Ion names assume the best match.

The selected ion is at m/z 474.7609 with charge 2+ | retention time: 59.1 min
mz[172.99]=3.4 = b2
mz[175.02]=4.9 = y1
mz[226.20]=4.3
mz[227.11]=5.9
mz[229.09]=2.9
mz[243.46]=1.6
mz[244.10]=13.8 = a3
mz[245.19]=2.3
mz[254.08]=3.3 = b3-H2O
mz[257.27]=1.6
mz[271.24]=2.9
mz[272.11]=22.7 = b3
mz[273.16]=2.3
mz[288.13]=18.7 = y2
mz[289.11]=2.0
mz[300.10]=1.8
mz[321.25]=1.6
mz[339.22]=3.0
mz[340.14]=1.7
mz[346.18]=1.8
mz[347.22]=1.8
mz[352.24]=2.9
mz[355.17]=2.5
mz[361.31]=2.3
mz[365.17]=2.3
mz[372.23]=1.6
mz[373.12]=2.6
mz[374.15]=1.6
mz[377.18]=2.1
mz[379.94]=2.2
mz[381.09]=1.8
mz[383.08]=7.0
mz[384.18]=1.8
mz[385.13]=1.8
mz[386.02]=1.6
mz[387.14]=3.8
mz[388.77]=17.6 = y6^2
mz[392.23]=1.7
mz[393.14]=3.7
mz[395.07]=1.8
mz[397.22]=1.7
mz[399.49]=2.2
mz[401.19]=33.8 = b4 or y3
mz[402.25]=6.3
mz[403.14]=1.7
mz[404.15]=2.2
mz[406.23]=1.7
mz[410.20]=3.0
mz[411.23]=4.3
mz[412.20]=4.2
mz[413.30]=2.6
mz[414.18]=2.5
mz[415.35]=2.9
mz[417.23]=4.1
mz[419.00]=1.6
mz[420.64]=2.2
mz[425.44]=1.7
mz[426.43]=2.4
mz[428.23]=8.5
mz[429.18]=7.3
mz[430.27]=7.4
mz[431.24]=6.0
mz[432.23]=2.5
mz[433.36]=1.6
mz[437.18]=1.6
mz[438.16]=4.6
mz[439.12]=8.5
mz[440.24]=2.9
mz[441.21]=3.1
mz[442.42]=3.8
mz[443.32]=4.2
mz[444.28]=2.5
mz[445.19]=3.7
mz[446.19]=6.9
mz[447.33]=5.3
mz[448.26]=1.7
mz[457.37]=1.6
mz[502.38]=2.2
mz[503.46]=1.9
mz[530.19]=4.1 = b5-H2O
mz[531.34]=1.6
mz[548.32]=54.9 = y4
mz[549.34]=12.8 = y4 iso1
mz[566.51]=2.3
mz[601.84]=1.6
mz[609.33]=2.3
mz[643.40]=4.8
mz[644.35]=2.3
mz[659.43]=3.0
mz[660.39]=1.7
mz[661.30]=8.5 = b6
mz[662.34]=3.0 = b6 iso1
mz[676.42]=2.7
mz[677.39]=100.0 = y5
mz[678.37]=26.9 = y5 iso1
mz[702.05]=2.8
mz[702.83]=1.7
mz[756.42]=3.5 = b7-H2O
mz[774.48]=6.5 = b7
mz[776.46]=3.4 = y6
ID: DGVEFLLR [0.99]
Modifications: none; Elemental formula: C43H69N11O13; Monoisotopic mass: 947.5076 Da; Error: -0.4 ppm; Intensity explained: 58%; Bonds covered: 5 of 7; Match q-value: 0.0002; Protein: Lanosterol synthase (TCDM_01843, V5DPI3)

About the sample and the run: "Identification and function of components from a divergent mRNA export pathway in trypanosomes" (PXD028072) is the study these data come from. Organism of origin: Trypanosoma cruzi Dm28c. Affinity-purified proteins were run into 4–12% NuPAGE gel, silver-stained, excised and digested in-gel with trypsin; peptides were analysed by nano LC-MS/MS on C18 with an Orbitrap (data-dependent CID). Sample details: strain: Dm28c; genotype: wild type. The peptides come from proteins digested with trypsin. The instrument in this experiment was LTQ Orbitrap XL ETD. Fragment masses are of low resolution, good to about 0.5 m/z.